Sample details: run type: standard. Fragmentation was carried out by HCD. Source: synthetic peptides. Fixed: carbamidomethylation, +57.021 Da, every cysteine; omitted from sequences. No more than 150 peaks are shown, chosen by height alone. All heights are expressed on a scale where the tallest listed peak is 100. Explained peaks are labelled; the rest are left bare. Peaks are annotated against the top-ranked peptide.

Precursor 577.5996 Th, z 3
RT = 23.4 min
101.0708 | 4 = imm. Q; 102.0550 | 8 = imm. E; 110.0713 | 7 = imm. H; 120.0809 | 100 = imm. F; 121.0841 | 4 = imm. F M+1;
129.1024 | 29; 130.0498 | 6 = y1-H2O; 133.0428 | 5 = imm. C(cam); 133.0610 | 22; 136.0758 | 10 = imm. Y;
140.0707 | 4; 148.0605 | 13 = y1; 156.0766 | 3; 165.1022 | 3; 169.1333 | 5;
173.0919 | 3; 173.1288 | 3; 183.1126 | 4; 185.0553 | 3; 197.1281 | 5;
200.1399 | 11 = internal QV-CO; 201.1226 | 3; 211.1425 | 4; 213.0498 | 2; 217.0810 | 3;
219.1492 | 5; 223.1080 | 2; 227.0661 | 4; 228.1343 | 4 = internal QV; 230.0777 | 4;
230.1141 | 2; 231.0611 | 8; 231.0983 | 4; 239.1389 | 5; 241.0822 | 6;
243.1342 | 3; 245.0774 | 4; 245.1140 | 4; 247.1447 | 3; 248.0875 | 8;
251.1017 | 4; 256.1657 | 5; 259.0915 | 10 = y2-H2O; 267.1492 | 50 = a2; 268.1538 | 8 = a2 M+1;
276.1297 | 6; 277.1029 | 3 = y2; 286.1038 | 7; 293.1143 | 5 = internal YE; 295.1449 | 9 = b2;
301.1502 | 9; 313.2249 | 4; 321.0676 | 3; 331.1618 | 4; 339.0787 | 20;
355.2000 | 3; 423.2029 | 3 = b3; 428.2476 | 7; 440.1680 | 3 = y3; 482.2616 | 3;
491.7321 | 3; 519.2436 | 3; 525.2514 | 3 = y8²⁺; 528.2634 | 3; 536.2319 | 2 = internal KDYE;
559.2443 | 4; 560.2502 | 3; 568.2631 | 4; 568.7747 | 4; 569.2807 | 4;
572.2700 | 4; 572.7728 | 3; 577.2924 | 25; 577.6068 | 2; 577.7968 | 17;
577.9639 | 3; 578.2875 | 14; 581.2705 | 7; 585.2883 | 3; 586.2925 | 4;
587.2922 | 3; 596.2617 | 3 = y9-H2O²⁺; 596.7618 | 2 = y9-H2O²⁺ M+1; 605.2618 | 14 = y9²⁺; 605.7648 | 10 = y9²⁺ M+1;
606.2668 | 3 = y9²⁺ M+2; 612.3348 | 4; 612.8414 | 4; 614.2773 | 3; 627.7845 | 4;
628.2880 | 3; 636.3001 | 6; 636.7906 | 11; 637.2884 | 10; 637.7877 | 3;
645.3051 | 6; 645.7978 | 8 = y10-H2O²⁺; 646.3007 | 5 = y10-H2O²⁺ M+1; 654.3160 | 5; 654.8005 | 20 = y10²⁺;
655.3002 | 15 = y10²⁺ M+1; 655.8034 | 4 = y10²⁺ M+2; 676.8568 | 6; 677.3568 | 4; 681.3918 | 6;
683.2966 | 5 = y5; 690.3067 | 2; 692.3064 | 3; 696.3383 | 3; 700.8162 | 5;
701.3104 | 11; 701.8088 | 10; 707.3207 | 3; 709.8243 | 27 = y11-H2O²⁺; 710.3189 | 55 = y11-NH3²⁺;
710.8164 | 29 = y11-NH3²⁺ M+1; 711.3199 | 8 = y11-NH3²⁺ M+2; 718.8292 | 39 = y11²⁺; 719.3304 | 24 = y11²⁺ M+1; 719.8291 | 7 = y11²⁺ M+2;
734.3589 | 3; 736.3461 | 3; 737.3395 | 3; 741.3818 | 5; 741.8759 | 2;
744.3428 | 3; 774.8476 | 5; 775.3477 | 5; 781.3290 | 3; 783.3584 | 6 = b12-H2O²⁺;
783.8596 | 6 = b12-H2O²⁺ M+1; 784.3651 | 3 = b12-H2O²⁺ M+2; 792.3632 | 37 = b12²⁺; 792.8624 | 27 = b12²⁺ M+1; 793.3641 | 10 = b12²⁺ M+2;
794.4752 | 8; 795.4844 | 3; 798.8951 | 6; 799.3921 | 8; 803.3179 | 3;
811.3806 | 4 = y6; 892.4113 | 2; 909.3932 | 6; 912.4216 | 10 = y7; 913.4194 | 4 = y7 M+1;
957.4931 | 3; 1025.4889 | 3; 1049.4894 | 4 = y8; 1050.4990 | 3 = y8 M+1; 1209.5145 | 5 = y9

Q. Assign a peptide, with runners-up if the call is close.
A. FFQVCHTKKDYEE (prob. 99%)

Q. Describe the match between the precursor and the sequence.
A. The theoretical m/z is 577.5996, which gives an error of 0.0 ppm.

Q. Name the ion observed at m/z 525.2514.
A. Peak at m/z 525.2514, assigned y8²⁺: the last 8 residues (HTKKDYEE), charge 2+.

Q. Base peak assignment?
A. What appears at m/z 120.0809 is imm. F, namely the immonium ion of phenylalanine.

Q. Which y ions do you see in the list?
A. y1, y2, y3, y5, y6, y7, y8, y9, y10 and y11.